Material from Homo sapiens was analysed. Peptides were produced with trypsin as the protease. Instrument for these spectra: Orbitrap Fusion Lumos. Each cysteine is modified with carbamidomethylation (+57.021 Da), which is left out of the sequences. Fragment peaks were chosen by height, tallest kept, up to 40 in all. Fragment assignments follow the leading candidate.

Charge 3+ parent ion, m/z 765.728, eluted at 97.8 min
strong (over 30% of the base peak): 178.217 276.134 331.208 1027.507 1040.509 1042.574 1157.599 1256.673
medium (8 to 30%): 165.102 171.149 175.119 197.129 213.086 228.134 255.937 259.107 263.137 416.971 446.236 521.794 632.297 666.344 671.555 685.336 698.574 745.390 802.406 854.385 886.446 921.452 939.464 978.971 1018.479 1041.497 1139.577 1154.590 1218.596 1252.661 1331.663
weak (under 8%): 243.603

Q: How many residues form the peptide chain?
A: Peptide length = 22 residues.

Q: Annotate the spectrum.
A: 175.119: y1, 331.208: y3, 446.236: y4, 632.297: y6, 745.390: y7, 802.406: y8, 939.464: y9, 1040.509: y10, 1139.577: y11, 1252.661: y12, 921.452: y18(2+), 978.971: y19(2+), 1027.507: y20(2+), 685.336: y20(3+), 1018.479: y20-18(2+), 228.134: internal GIG

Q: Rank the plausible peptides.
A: IKPDGSSLMNIVTHGIGEN[+0.9840]GVR
Assignment confidence: firm, 99%